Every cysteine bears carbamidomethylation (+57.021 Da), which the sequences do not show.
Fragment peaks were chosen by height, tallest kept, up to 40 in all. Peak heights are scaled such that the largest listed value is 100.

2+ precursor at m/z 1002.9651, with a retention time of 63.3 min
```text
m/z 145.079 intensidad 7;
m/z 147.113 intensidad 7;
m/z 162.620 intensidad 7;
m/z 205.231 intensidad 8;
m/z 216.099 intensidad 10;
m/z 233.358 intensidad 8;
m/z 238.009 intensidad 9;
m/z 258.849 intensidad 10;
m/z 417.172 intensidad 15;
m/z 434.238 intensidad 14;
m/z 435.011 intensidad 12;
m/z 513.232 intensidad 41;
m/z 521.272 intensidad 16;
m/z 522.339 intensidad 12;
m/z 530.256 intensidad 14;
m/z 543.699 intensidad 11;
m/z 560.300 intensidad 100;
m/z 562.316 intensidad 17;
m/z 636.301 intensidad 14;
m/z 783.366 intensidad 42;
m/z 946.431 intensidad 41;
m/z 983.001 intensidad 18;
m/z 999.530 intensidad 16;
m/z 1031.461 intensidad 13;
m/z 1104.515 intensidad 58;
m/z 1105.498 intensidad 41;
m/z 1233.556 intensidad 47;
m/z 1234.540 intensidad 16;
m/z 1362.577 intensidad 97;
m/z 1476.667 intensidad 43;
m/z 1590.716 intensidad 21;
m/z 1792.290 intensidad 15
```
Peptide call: LSSQNIEESAYFDSTWK [99%]
Chemical formula: C89H129N21O32
Monoisotopic mass: 2003.9113 Da
Explained intensity: 52%
Bonds covered: 10 of 16
Species: Homo sapiens
Order not shown by the fragments: L1-N5, S9-A10, T15-W16
Matched peaks: y1+ = 147.113, int. SQ = 216.099, int. SSQN = 417.172, y3+ = 434.238, b5-NH3+ = 513.232, y4+ = 521.272, b5+ = 530.256, y5+ = 636.301, y6+ = 783.366, y7+ = 946.431, y9+ = 1104.515, y10+ = 1233.556, y11+ = 1362.577

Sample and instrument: Species of origin: Homo sapiens. Experimental condition: strain: U2OS; extract: His10-SUMO-2 conjugate purification (denaturing). Peptide fragmentation: HCD.